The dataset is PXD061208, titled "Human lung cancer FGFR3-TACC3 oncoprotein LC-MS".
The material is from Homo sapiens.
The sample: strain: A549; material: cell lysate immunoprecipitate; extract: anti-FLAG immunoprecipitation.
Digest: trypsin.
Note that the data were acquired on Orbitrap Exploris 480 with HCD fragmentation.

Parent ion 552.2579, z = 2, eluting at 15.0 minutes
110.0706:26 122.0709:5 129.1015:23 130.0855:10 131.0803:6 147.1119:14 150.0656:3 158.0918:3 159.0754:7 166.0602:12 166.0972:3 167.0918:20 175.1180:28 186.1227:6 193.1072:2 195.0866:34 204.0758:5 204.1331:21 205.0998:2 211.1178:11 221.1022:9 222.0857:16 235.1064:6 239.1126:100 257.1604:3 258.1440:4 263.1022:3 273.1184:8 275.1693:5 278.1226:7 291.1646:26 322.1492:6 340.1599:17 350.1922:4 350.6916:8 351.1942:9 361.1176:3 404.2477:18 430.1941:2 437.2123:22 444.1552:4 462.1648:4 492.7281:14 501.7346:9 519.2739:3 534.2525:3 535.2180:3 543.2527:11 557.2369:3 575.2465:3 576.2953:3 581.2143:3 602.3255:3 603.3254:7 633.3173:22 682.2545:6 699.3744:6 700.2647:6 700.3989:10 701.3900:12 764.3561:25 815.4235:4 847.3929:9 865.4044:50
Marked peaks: immonium H 110.0706; y1-H2O 129.1015; y1-NH3 130.0855; y1 147.1119; y2-H2O 186.1227; y2 204.1331; a2 211.1178; b2-H2O 221.1022; b2 239.1126; LSG internal 258.1440; y3 291.1646; b3-H2O 322.1492; b3 340.1599; MGGD internal 361.1176; y4 404.2477; y10-H2O(2+) 492.7281; y10(2+) 501.7346; y5 519.2739; prec-H2O(2+) 543.2527; y6 576.2953; y7 633.3173; b7-H2O 682.2545; b7 700.2647; y8 764.3561; y9-H2O 847.3929; y9 865.4044
Leading candidate: THTMGGDLSGK
Probability correct: 99%
Formula: C44H74N14O17S | Mass error: -5.8 ppm | Bond coverage: 10 of 10 | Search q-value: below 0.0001 | Protein match: Kinesin-like protein KIF2C (KIF2C, Q99661) | Position in protein: 355-365 | Protein's organism: Homo sapiens | Measured neutral mass: 1102.501 Da | Order not shown by the fragments: none